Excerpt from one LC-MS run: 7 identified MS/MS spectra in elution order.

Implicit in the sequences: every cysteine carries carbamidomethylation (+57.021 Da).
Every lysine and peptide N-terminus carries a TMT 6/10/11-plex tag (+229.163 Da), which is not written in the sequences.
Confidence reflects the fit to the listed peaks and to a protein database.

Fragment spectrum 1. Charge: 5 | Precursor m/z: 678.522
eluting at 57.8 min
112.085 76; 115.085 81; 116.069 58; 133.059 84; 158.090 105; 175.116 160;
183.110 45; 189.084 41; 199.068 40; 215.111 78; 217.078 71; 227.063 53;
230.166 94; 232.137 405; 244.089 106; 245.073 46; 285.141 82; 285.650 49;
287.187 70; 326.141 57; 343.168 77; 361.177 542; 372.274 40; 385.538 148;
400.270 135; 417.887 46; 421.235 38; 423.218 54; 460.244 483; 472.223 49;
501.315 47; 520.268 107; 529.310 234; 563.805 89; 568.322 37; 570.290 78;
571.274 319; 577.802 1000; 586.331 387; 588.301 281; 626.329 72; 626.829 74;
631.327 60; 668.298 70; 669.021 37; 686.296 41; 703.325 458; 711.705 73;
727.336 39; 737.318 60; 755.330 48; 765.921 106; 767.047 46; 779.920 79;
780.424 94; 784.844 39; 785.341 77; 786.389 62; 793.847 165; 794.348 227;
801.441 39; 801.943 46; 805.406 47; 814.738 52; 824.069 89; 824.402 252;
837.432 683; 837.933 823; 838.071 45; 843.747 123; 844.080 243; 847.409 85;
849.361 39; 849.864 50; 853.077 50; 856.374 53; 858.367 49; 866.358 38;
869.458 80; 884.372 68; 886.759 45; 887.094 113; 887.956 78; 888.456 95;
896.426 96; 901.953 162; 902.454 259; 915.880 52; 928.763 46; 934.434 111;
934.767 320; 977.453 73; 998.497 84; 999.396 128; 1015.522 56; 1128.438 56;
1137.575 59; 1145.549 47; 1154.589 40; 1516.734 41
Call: GLEGPWERPPPLDEPQRDGNSEDQVEGR
ID confidence: 0.99
Also possible: none found
PTMs: only the fixed ones
Chemical formula: C141[13C]4H223N42[15N]O51
Calculated mass: 3387.6283 Da
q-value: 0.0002
Protein: Protein phosphatase 1 regulatory subunit 1B (Ppp1r1b, Q60829)
Peak labels: 112.085 [imm(R-NH3)], 158.090 [y1-NH3], 175.116 [y1], 189.084 [int. SE-CO], 199.068 [int. SE-H2O], 215.111 [y2-NH3], 217.078 [int. SE], 227.063 [int. DE-H2O], 230.166 [cleaved tag], 232.137 [y2], 244.089 [int. DQ], 245.073 [int. DE], 285.650 [y5-H2O(2+)], 287.187 [b1], 343.168 [y3-H2O], 361.177 [y3], 372.274 [a2], 400.270 [b2], 423.218 [int. PPLD], 460.244 [y4], 472.223 [int. WER], 501.315 [a3], 520.268 [int. PPPLD], 529.310 [b3], 568.322 [b4-H2O], 570.290 [y5-H2O], 571.274 [y5-NH3], 577.802 [b8(2+)], 586.331 [b4], 588.301 [y5], 626.329 [b9(2+)], 626.829 [b9(2+) M+1], 668.298 [int. PQRDGN], 686.296 [y6-NH3], 703.325 [y6], 767.047 [b18(3+)], 779.920 [b12(2+)], 780.424 [b12(2+) M+1], 784.844 [y14-H2O(2+)], 785.341 [y14-NH3(2+)], 793.847 [y14(2+)], 794.348 [y14(2+) M+1], 824.069 [b20(3+)], 824.402 [b20(3+) M+1], 837.432 [b13(2+)], 837.933 [b13(2+) M+1], 849.361 [y15-H2O(2+)], 849.864 [y15-H2O(2+) M+1], 853.077 [b21(3+)], 858.367 [y15(2+)], 869.458 [b6], 901.953 [b14(2+)], 902.454 [b14(2+) M+1], 915.880 [y16(2+)], 934.434 [b23(3+)], 934.767 [b23(3+) M+1], 998.497 [b7], 1137.575 [b8-NH3], 1154.589 [b8]

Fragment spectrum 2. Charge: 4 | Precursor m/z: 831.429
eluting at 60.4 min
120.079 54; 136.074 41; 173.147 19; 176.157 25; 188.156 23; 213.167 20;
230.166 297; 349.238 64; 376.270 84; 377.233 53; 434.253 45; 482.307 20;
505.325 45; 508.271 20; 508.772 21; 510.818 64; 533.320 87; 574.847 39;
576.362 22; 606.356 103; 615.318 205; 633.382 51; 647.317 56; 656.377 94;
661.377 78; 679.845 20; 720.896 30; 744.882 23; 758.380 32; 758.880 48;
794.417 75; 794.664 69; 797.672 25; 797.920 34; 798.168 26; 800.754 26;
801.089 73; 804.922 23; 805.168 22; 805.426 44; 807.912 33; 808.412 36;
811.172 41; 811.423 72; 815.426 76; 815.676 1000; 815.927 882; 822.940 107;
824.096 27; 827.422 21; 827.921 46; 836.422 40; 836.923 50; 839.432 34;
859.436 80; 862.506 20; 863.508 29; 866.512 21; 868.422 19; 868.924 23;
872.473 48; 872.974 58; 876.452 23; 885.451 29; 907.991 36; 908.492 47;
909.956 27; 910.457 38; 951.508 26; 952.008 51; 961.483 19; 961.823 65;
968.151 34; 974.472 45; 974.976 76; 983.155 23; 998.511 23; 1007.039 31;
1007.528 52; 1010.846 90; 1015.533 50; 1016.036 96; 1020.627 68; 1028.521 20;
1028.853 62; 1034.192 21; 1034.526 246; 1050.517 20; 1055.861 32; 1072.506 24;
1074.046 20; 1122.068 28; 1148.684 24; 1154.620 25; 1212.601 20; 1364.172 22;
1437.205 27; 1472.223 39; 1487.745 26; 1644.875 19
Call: FGVQM(+15.99)DRVDQSAVGFEYQGKTEK
ID confidence: 0.99
Also possible: none found
PTMs: oxidation on M5
Chemical formula: C138[13C]12H235N34[15N]3O45S
Calculated mass: 3321.7272 Da
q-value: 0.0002
Protein: Src substrate cortactin (Cttn, Q60598)
Peak labels: 120.079 [imm(F)], 136.074 [imm(Y)], 230.166 [cleaved tag], 349.238 [a1], 376.270 [y1], 377.233 [b1], 434.253 [b2], 482.307 [y4(2+)], 505.325 [a3], 510.818 [y5(2+)], 533.320 [b3], 574.847 [y6(2+)], 606.356 [y3], 633.382 [a4], 647.317 [b9(2+)], 656.377 [y7(2+)], 661.377 [b4], 720.896 [y8(2+)], 800.754 [y17(3+)], 801.089 [y17(3+) M+1], 808.412 [b5], 815.426 [precursor-CH4SO(4+)], 822.940 [y10(2+)], 859.436 [b6-CH4SO], 868.422 [b14(2+)], 868.924 [b14(2+) M+1], 872.473 [y11(2+)], 872.974 [y11(2+) M+1], 907.991 [y12(2+)], 908.492 [y12(2+) M+1], 951.508 [y13(2+)], 952.008 [y13(2+) M+1], 1015.533 [y14(2+)], 1016.036 [y14(2+) M+1], 1020.627 [y5], 1148.684 [y6], 1644.875 [y10]

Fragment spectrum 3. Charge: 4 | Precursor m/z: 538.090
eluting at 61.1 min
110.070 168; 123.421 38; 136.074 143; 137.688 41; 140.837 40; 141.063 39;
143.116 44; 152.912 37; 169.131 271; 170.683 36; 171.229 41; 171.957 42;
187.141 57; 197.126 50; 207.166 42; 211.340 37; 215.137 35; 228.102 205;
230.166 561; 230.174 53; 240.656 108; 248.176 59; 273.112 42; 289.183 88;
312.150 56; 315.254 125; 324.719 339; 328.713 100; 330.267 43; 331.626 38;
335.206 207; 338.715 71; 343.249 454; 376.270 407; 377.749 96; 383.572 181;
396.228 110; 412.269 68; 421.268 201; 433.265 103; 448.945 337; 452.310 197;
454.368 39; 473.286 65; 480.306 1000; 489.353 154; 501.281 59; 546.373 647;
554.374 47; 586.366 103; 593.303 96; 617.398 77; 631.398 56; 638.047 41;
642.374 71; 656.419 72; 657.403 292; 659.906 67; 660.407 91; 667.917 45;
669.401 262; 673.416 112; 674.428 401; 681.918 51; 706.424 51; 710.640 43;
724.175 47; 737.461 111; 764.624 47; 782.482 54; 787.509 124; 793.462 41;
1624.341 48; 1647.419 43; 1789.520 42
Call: IHPVDKLTIQGLK
ID confidence: 0.99
Also possible: none found
PTMs: only the fixed ones
Chemical formula: C91[13C]12H176N21[15N]3O24
Calculated mass: 2148.3603 Da
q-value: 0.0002
Protein: Aconitate hydratase, mitochondrial (Aco2, Q99KI0)
Peak labels: 110.070 [imm(H)], 169.131 [int. PV-CO], 187.141 [int. LT-CO], 197.126 [int. PV], 215.137 [int. LT], 230.166 [cleaved tag], 240.656 [b2(2+)], 289.183 [b3(2+)], 312.150 [int. PVD], 315.254 [a1], 338.715 [b4(2+)], 343.249 [b1], 376.270 [y1], 383.572 [b6(3+)], 396.228 [b5(2+)], 421.268 [b7(3+)], 452.310 [a2], 473.286 [int. DK], 480.306 [b2], 489.353 [y2], 546.373 [y3], 586.366 [int. DKL], 631.398 [b7(2+)], 656.419 [y4-H2O], 657.403 [y4-NH3], 669.401 [int. PVDK], 674.428 [y4], 681.918 [b8(2+)], 737.461 [y9(2+)], 782.482 [int. PVDKL], 787.509 [y5]

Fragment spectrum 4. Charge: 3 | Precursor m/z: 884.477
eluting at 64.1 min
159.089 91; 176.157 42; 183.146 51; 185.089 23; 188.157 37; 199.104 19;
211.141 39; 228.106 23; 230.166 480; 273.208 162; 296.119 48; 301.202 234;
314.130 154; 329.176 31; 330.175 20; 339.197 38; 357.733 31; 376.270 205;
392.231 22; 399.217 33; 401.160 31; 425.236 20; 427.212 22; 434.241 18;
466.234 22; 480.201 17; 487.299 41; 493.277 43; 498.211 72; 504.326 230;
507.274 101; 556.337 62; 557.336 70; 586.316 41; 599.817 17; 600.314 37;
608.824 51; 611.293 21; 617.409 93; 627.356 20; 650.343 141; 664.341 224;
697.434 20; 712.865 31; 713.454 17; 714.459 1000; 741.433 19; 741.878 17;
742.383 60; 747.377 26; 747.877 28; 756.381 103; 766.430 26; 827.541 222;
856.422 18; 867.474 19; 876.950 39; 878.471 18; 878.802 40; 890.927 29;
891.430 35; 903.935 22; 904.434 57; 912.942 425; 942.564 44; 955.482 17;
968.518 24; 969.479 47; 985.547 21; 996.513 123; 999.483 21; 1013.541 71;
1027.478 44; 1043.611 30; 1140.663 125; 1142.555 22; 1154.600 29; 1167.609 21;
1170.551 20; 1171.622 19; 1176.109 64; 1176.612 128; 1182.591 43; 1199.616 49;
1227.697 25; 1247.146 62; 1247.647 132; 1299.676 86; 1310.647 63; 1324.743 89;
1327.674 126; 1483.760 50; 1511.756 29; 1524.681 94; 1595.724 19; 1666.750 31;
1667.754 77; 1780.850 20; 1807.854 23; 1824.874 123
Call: APTQRTEWQPSPTDIPLQK
ID confidence: 0.99
Also possible: none found
PTMs: only the fixed ones
Chemical formula: C113[13C]8H193N29[15N]2O35
Calculated mass: 2650.4484 Da
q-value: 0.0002
Protein: Ankyrin-2 (Ank2, Q8C8R3)
Peak labels: 159.089 [imm(W)], 183.146 [int. IP-CO], 185.089 [int. PS], 199.104 [int. PT], 211.141 [int. IP], 230.166 [cleaved tag], 273.208 [a1], 296.119 [int. PTD-H2O], 301.202 [b1], 314.130 [int. PTD], 339.197 [int. PLQ], 357.733 [y4(2+)], 376.270 [y1], 392.231 [b5(2+)], 401.160 [int. SPTD], 427.212 [int. PTDI], 434.241 [b6-NH3(2+)], 487.299 [y2-NH3], 498.211 [int. PSPTD], 504.326 [y2], 507.274 [b7(2+)], 600.314 [b8(2+)], 611.293 [int. PSPTDI], 617.409 [y3], 627.356 [b4], 664.341 [b9(2+)], 697.434 [y4-NH3], 712.865 [b10(2+)], 714.459 [y4], 747.377 [b11-H2O(2+)], 747.877 [b11-H2O(2+) M+1], 756.381 [b11(2+)], 766.430 [b5-NH3], 827.541 [y5], 867.474 [b6-NH3], 878.471 [precursor-H2O(3+)], 878.802 [precursor-NH3(3+)], 903.935 [b14-H2O(2+)], 904.434 [b14-NH3(2+)], 912.942 [b14(2+)], 942.564 [y6], 969.479 [b15(2+)], 985.547 [a7], 996.513 [b7-NH3], 1013.541 [b7], 1043.611 [y7], 1140.663 [y8], 1171.622 [a8], 1176.109 [y18(2+)], 1176.612 [y18(2+) M+1], 1182.591 [b8-NH3], 1199.616 [b8], 1227.697 [y9], 1299.676 [a9], 1310.647 [b9-NH3], 1324.743 [y10], 1327.674 [b9], 1483.760 [a11], 1511.756 [b11], 1807.854 [b14-NH3], 1824.874 [b14]

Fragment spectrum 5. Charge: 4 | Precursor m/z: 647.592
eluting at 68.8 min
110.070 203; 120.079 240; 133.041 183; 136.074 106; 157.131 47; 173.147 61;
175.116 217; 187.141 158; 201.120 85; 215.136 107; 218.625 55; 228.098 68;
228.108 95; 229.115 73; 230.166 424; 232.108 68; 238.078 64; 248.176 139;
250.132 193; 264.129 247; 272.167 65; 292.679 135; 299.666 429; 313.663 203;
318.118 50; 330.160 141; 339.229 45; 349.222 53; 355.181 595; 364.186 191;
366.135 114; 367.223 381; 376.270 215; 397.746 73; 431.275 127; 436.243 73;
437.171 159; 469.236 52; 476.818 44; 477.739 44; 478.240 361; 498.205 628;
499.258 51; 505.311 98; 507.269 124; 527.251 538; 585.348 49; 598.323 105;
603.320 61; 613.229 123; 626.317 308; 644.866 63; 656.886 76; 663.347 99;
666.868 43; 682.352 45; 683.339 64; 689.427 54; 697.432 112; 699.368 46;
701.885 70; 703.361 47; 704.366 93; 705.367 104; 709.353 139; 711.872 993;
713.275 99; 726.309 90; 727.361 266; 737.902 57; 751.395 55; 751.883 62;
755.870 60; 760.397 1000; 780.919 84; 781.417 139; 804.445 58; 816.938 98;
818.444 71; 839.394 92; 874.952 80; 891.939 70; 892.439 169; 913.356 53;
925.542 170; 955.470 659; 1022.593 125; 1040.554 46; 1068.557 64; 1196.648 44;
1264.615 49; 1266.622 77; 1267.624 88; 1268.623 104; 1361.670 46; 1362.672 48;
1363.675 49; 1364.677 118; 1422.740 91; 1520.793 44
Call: HCVTLDLPPEKLIDYCR
ID confidence: 0.99
Also possible: none found
PTMs: only the fixed ones
Chemical formula: C109[13C]8H189N27[15N]2O32S2
Calculated mass: 2586.3704 Da
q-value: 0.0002
Protein: Leucine-rich PPR motif-containing protein, mitochondrial (Lrpprc, Q6PB66)
Peak labels: 110.070 [imm(H)], 133.041 [imm(C(cam))], 136.074 [imm(Y)], 175.116 [y1], 187.141 [int. TL-CO], 201.120 [int. VT], 215.136 [int. TL], 229.115 [int. LD], 230.166 [cleaved tag], 264.129 [b2(2+)], 313.663 [b3(2+)], 318.118 [y2-NH3], 330.160 [int. TLD], 339.229 [a1], 355.181 [b4-H2O(2+)], 364.186 [b4(2+)], 367.223 [b1], 469.236 [b6-H2O(2+)], 478.240 [b6(2+)], 498.205 [y3], 499.258 [a2], 507.269 [y10(3+)], 527.251 [b2], 598.323 [a3], 613.229 [y4], 626.317 [b3], 663.347 [y8(2+)], 697.432 [int. PEKL], 699.368 [a4], 703.361 [y9-NH3(2+)], 709.353 [b4-H2O], 711.872 [y9(2+)], 726.309 [y5], 727.361 [b4], 751.395 [y10-H2O(2+)], 751.883 [y10-NH3(2+)], 760.397 [y10(2+)], 816.938 [y11(2+)], 839.394 [y6], 925.542 [int. PEKLID], 955.470 [b6], 1040.554 [a7], 1068.557 [b7], 1196.648 [y7], 1422.740 [y9]

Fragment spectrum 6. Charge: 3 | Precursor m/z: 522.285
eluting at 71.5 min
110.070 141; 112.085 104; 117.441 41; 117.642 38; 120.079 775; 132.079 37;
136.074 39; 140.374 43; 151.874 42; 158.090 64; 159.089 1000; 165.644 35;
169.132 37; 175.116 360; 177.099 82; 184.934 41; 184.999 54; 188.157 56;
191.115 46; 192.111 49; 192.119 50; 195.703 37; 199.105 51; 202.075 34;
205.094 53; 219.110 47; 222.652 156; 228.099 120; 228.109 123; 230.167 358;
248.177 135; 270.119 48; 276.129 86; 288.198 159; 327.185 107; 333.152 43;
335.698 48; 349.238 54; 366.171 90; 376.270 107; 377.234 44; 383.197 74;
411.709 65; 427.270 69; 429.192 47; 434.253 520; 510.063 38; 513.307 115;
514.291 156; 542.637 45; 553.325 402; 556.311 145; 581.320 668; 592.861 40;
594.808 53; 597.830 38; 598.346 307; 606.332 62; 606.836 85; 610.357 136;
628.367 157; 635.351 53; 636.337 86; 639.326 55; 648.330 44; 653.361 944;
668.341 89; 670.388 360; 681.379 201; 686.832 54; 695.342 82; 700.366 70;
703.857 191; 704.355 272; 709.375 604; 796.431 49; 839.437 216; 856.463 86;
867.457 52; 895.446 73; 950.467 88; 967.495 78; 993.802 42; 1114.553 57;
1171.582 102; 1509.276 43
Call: FGFQWPERLR
ID confidence: 0.99
Also possible: none found
PTMs: only the fixed ones
Chemical formula: C72[13C]4H110N19[15N]O16
Calculated mass: 1563.8513 Da
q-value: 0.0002
Peak labels: 112.085 [imm(R-NH3)], 120.079 [imm(F)], 158.090 [y1-NH3], 159.089 [imm(W)], 175.116 [y1], 177.099 [int. GF-CO], 205.094 [int. GF], 222.652 [y3(2+)], 230.167 [cleaved tag], 276.129 [int. FQ], 288.198 [y2], 327.185 [y5-NH3(2+)], 333.152 [int. GFQ], 335.698 [y5(2+)], 349.238 [a1], 377.234 [b1], 383.197 [int. PER], 427.270 [y3-NH3], 434.253 [b2], 553.325 [a3], 556.311 [y4-NH3], 581.320 [b3], 594.808 [y9(2+)], 639.326 [b8(2+)], 653.361 [y5-NH3], 670.388 [y5], 681.379 [a4], 709.375 [b4], 839.437 [y6-NH3], 856.463 [y6], 867.457 [a5], 895.446 [b5], 967.495 [y7-NH3], 1114.553 [y8-NH3], 1171.582 [y9-NH3]

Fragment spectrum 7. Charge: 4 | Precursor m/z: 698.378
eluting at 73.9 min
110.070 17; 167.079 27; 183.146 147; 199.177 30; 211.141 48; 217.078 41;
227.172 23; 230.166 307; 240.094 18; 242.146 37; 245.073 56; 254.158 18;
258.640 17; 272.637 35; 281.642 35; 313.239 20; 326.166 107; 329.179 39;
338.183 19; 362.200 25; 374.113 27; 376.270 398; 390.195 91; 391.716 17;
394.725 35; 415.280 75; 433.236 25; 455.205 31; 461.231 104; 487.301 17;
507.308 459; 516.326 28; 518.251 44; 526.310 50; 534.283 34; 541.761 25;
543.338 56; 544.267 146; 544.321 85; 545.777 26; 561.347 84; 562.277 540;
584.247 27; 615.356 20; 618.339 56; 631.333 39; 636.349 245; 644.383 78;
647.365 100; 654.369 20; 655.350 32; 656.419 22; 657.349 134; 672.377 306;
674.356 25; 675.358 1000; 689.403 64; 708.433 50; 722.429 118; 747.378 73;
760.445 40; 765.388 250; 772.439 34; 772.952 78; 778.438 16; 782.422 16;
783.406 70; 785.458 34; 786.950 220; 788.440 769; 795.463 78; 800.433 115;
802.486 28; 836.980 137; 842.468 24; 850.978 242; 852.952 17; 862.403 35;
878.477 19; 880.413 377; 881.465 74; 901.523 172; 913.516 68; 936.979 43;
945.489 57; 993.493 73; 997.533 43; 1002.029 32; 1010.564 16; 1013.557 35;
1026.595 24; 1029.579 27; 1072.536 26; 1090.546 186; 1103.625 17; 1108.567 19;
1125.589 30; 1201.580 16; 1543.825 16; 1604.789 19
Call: CATILLQGKEQPLDEEMK
ID confidence: 0.99
Also possible: none found
PTMs: only the fixed ones
Chemical formula: C113[13C]12H211N26[15N]3O37S2
Calculated mass: 2789.5276 Da
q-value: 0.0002
Protein: Sodium/potassium-transporting ATPase subunit alpha-3 (Atp1a3, Q6PIC6)
Peak labels: 183.146 [int. PL-CO], 199.177 [int. IL-CO], 211.141 [int. PL], 217.078 [int. DE-CO], 227.172 [int. IL], 230.166 [cleaved tag], 242.146 [int. LQ], 245.073 [int. DE], 254.158 [y2(2+)], 326.166 [int. PLD], 362.200 [a1], 374.113 [int. DEE], 376.270 [y1], 390.195 [b1], 415.280 [int. GK], 433.236 [a2], 455.205 [int. PLDE], 461.231 [b2], 487.301 [int. KE], 507.308 [y2], 526.310 [int. GKE-H2O], 534.283 [a3], 543.338 [int. QGK], 544.267 [b3-H2O], 544.321 [int. GKE], 545.777 [y7(2+)], 562.277 [b3], 584.247 [int. PLDEE], 615.356 [int. KEQ], 618.339 [y3-H2O], 636.349 [y3], 647.365 [a4], 656.419 [int. LQGK], 657.349 [b4-H2O], 672.377 [int. QGKE], 675.358 [b4], 722.429 [b9(2+)], 747.378 [y4-H2O], 760.445 [a5], 765.388 [y4], 778.438 [b10-NH3(2+)], 786.950 [b10(2+)], 788.440 [b5], 842.468 [b11-NH3(2+)], 850.978 [b11(2+)], 852.952 [y10(2+)], 862.403 [y5-H2O], 880.413 [y5], 881.465 [y11(2+)], 901.523 [b6], 936.979 [y12-NH3(2+)], 945.489 [y12(2+)], 993.493 [y6], 1002.029 [y13(2+)], 1013.557 [b14(2+)], 1029.579 [b7], 1072.536 [y7-H2O], 1090.546 [y7], 1201.580 [y8-NH3]

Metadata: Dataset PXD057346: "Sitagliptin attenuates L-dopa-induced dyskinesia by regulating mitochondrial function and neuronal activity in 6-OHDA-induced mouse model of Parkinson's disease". Sample species: Mus musculus. The study tests whether sitagliptin, an antidiabetic drug, reduces L-dopa-induced dyskinesia in a mouse model of Parkinson's disease made by unilateral 6-OHDA lesion. Lesioned mice received L-dopa with vehicle or with sitagliptin for 11 days, and striatal proteomes were compared by TMT 11-plex labelling with high-pH fractionation. Sample details: run type: fraction series; material: striatum; mixed conditions: vehicle + L-dopa and sitagliptin + L-dopa; fraction: fraction 03. The digestion used trypsin. Instrument: Orbitrap Exploris 240; fragmentation: HCD.